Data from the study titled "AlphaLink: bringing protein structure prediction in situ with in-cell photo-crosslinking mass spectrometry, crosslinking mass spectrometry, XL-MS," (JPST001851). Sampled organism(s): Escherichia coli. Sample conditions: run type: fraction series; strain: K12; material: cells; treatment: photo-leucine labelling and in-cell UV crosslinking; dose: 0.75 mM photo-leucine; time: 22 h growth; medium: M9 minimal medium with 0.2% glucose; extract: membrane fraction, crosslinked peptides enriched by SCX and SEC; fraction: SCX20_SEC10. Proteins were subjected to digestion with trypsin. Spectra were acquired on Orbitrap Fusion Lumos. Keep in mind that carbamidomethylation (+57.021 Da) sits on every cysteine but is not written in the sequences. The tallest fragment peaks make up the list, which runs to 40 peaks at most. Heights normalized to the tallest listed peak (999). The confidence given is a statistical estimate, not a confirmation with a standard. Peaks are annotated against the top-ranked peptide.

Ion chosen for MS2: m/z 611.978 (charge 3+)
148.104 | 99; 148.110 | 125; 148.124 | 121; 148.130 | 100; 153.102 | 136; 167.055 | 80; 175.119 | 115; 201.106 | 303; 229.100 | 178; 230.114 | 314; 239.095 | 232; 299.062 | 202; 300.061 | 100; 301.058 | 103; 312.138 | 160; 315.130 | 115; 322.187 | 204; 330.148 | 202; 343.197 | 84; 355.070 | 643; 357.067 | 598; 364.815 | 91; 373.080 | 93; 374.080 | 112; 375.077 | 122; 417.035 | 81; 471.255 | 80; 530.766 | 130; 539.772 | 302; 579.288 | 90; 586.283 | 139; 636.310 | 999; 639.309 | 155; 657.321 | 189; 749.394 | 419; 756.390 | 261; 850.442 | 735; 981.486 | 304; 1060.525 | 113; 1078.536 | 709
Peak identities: 175.119 = y1; 322.187 = y2; 579.288 = y4; 636.310 = y5; 749.394 = y6; 850.442 = y7; 981.486 = y8; 1078.536 = y9; 539.772 = y9(2+); 230.114 = b2; 343.197 = b3; 471.255 = b4; 586.283 = b5; 657.321 = b6; 756.390 = b7; 1060.525 = y9-18; 530.766 = y9-18(2+); 639.309 = b6-18; 201.106 = internal PM-28; 229.100 = internal PM; 312.138 = internal PMT-18; 315.130 = internal QDA; 330.148 = internal PMT
Proposed sequence: TQLQDAVPMTLGQEFR - very strong
Monoisotopic mass: 1832.9091 Da
Share of listed intensity explained: 67%
Bond coverage: 13 of 15
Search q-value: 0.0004
Source protein: Aspartate ammonia-lyase (aspA, Q8XDS0)
Protein positions: 190-205
Taxon: Escherichia coli
Precursor neutral mass: 1832.912 Da